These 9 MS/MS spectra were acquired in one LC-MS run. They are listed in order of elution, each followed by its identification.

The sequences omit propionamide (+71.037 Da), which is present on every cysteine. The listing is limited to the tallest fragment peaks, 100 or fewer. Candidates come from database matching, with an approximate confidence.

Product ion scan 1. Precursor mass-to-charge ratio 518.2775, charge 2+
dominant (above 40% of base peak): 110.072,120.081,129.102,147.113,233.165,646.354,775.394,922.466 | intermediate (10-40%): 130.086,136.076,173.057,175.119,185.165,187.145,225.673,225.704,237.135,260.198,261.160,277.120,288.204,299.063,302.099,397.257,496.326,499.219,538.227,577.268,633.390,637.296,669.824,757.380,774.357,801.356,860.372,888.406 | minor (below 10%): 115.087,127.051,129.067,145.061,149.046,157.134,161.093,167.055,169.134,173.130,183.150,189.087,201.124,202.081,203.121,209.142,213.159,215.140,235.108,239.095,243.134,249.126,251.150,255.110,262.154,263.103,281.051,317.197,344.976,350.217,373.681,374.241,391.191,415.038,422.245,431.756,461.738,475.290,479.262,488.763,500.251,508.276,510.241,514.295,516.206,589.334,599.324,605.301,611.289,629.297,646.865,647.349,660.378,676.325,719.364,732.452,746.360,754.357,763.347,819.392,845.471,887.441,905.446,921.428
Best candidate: IFEGNTNIK - 99%
Chemical formula: C46H74N12O15
Precursor mass error: +0.8 ppm
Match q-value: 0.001
Neutral mass: 1034.540 Da
Interpreted peaks: 147.113 y1, 260.198 y2, 374.241 y3, 475.290 y4, 589.334 y5, 646.354 y6, 775.394 y7, 922.466 y8, 461.738 y8 2+, 261.160 b2, 129.102 y1-H2O, 130.086 y1-NH3, 757.380 y7-H2O, 905.446 y8-NH3, 233.165 a2, 120.081 imm(F)

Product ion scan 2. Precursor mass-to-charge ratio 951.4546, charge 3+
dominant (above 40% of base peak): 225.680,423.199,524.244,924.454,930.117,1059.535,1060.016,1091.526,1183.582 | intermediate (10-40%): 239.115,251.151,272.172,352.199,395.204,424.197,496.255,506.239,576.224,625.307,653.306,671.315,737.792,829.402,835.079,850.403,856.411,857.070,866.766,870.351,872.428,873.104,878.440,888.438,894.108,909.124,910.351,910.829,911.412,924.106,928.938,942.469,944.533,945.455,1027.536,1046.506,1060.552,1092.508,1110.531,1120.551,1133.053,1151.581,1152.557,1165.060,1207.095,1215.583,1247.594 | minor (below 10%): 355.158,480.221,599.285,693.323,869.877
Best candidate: GDIHTFPLDLSNSAHHSLSSM[Oxidation]M[Oxidation]AVPR - 90%
Chemical formula: C121H190N36O40S2
Precursor mass error: +1.3 ppm
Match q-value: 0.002
Neutral mass: 2851.342 Da
Interpreted peaks: 272.172 y2, 1110.531 y10, 1247.594 y11, 928.938 y17 2+, 1091.526 y20 2+, 1165.060 y21 2+, 1215.583 y22 2+, 856.411 y23 3+, 894.108 y24 3+, 423.199 b4, 524.244 b5, 671.315 b6, 1133.053 y21-CH4SO 2+, 1183.582 y22-CH4SO 2+, 506.239 b5-H2O, 653.306 b6-H2O, 395.204 a4, 496.255 a5, 930.117 precursor-CH4SO 3+, 945.455 precursor-H2O 3+, 352.199 int(IHT)

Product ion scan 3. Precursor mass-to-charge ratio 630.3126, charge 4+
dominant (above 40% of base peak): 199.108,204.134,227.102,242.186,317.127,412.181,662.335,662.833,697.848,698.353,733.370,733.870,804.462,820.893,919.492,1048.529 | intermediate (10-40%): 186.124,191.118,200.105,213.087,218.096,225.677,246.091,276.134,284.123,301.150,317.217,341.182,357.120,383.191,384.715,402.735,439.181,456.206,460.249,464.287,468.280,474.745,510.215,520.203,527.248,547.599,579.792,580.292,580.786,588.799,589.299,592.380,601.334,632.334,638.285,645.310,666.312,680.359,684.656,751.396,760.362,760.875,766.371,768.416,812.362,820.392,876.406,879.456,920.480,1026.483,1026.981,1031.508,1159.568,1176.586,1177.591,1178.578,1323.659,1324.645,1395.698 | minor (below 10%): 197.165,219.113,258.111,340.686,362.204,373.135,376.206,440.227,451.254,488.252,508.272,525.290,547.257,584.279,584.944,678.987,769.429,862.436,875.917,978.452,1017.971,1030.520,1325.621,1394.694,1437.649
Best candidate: LKPEPDAQCAAFQEDPDKFLGK - 99%
Chemical formula: C112H172N28O36S
Precursor mass error: +0.1 ppm
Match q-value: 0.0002
Neutral mass: 2517.221 Da
Interpreted peaks: 204.134 y2, 317.217 y3, 464.287 y4, 592.380 y5, 804.462 y7, 402.735 y7 2+, 919.492 y8, 460.249 y8 2+, 1048.529 y9, 1176.586 y10, 588.799 y10 2+, 1323.659 y11, 662.335 y11 2+, 1394.694 y12, 697.848 y12 2+, 733.370 y13 2+, 820.392 y14 2+, 547.257 y14 3+, 242.186 b2, 468.280 b4, 680.359 b6, 340.686 b6 2+, 751.396 b7, 376.206 b7 2+, 879.456 b8, 440.227 b8 2+, 527.248 b9 2+, 186.124 y2-H2O, 1030.520 y9-H2O, 1031.508 y9-NH3, 1159.568 y10-NH3, 579.792 y10-H2O 2+, 580.292 y10-NH3 2+, 875.917 y15-NH3 2+, 451.254 b4-NH3, 862.436 b8-NH3, 1324.645 b12-H2O, 1325.621 b12-NH3, 191.118 int(AF-CO), 199.108 int(PE-CO), 213.087 int(PD), 218.096 int(CA-CO), 219.113 int(AF), 227.102 int(PE), 246.091 int(CA), 258.111 int(QE), 276.134 int(FQ), 284.123 int(PDA), 317.127 int(CAA), 341.182 int(PDK), 373.135 int(QED), 412.181 int(PDAQ), 439.181 int(PEPD), 456.206 int(DPDK), 488.252 int(PDKF), 510.215 int(PEPDA), 520.203 int(FQED), 601.334 int(PDKFL), 589.299 y10 2+ M+1, 662.833 y11 2+ M+1, 698.353 y12 2+ M+1, 733.870 y13 2+ M+1

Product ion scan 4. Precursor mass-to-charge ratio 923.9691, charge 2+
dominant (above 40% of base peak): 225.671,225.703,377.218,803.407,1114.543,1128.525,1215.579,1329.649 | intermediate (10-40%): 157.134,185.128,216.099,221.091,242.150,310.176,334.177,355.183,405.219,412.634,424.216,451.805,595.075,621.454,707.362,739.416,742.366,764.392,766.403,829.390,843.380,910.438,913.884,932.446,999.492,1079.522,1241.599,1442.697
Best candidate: AIGYLNTGYQTQLNYK - 99%
Chemical formula: C84H127N21O26
Precursor mass error: -1.3 ppm
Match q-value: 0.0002
Neutral mass: 1845.924 Da
Interpreted peaks: 310.176 y2, 424.216 y3, 766.403 y6, 1114.543 y9, 1215.579 y10, 1329.649 y11, 803.407 y13 2+, 185.128 b2, 242.150 b3, 405.219 b4, 157.134 a2, 377.218 a4, 216.099 int(NT), 221.091 int(GY), 334.177 int(IGY)

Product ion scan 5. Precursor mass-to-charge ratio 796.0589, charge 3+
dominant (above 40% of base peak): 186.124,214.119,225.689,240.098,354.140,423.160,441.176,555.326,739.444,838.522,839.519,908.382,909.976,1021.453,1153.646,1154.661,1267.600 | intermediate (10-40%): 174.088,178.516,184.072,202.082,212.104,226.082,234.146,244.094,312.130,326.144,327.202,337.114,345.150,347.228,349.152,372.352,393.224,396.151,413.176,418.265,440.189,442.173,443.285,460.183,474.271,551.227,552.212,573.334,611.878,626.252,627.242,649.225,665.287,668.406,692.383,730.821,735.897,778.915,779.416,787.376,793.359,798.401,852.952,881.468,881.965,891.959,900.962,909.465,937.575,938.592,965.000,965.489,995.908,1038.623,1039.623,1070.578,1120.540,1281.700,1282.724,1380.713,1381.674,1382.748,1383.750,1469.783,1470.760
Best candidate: [Gln->pyro-Glu]-QQNSQGGFSSTQDTVVALHALSK - 99%
Chemical formula: C101H160N30O37
Precursor mass error: -0.5 ppm
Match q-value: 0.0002
Neutral mass: 2385.155 Da
Interpreted peaks: 234.146 y2, 347.228 y3, 418.265 y4, 555.326 y5, 668.406 y6, 739.444 y7, 838.522 y8, 937.575 y9, 1038.623 y10, 1153.646 y11, 1281.700 y12, 1382.748 y13, 1469.783 y14, 778.915 y15 2+, 909.465 y18 2+, 240.098 b2, 354.140 b3, 441.176 b4, 626.252 b6, 1120.540 b22 2+, 900.962 y18-NH3 2+, 965.000 y19-NH3 2+, 337.114 b3-NH3, 423.160 b4-H2O, 551.227 b5-H2O, 552.212 b5-NH3, 212.104 a2, 326.144 a3, 413.176 a4, 174.088 int(NS-CO), 184.072 int(NS-H2O), 202.082 int(NS), 244.094 int(QD), 349.152 int(GGFS), 393.224 int(ALHA), 779.416 y15 2+ M+1, 1383.750 y13 M+1

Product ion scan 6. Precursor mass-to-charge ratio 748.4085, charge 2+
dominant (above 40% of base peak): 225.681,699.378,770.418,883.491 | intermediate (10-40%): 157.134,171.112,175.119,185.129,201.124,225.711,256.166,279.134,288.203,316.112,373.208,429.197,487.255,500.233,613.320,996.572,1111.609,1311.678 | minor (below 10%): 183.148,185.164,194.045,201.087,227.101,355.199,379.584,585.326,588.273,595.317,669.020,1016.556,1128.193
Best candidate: ALAEDLLAPQADLR - 99%
Chemical formula: C65H110N18O22
Precursor mass error: -1.2 ppm
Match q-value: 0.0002
Neutral mass: 1494.802 Da
Interpreted peaks: 175.119 y1, 288.203 y2, 699.378 y6, 770.418 y7, 883.491 y8, 1111.609 y10, 185.129 b2, 256.166 b3, 500.233 b5, 613.320 b6, 157.134 a2, 585.326 a6, 201.087 int(AE), 316.112 int(AED), 429.197 int(LAED)

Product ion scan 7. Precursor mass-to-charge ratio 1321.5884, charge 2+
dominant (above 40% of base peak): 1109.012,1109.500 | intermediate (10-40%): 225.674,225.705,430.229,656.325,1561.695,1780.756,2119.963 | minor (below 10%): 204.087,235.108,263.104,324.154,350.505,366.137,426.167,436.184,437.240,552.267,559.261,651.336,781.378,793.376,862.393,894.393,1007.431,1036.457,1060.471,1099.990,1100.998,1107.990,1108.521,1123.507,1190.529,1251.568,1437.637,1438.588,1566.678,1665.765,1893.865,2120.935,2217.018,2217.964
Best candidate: DFYPPEIDVEWQSNEHPEPEGK - 99%
Chemical formula: C119H164N28O41
Precursor mass error: +0.5 ppm
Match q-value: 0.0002
Neutral mass: 2641.162 Da
Interpreted peaks: 430.229 y4, 559.261 y5, 656.325 y6, 793.376 y7, 1036.457 y9, 1123.507 y10, 1251.568 y11, 1437.637 y12, 1566.678 y13, 1665.765 y14, 1780.756 y15, 1893.865 y16, 2119.963 y18, 1060.471 y18 2+, 2217.018 y19, 1109.012 y19 2+, 1190.529 y20 2+, 263.104 b2, 426.167 b3, 862.393 b7, 1099.990 y19-H2O 2+, 235.108 a2, 324.154 int(PPE), 437.240 int(PPEI), 552.267 int(PPEID), 651.336 int(PPEIDV)

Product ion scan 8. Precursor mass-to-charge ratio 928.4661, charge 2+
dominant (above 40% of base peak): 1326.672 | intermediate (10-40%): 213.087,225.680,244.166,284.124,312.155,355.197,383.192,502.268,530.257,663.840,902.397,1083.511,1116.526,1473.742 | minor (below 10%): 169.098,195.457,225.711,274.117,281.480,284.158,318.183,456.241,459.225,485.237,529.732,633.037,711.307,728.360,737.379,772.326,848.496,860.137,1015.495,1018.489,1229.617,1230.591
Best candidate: APDVFPLTICGNTPDPK - 99%
Chemical formula: C83H130N20O26S
Precursor mass error: -0.5 ppm
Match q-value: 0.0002
Neutral mass: 1854.918 Da
Interpreted peaks: 244.166 y2, 456.241 y4, 728.360 y7, 902.397 y8, 1015.495 y9, 1116.526 y10, 1229.617 y11, 1326.672 y12, 663.840 y12 2+, 1473.742 y13, 737.379 y13 2+, 169.098 b2, 284.124 b3, 383.192 b4, 530.257 b5, 355.197 a4, 502.268 a5, 213.087 int(PD), 312.155 int(PDV), 459.225 int(PDVF)

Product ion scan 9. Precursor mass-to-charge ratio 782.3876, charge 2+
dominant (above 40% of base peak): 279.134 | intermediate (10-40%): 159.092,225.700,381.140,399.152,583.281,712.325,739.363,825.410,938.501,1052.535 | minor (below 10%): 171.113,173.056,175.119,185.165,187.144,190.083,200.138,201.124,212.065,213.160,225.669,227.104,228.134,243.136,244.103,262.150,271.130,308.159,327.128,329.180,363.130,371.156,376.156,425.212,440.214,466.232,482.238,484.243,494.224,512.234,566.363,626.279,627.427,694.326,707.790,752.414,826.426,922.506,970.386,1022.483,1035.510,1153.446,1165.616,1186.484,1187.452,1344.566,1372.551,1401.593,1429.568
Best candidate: [Gln->pyro-Glu]-QGETLNLLETGYSR - 99%
Chemical formula: C67H106N18O25
Precursor mass error: +1.9 ppm
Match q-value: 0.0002
Neutral mass: 1562.761 Da
Interpreted peaks: 175.119 y1, 262.150 y2, 425.212 y3, 482.238 y4, 583.281 y5, 712.325 y6, 825.410 y7, 938.501 y8, 1052.535 y9, 1165.616 y10, 399.152 b4, 512.234 b5, 626.279 b6, 739.363 b7, 694.326 y6-H2O, 1035.510 y9-NH3, 381.140 b4-H2O, 494.224 b5-H2O, 371.156 a4, 484.243 a5, 200.138 int(LN-CO), 228.134 int(LN), 243.136 int(LE), 329.180 int(TLN)

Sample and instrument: The proteins had been digested by trypsin. Run on Orbitrap Exploris 240, fragmented with HCD.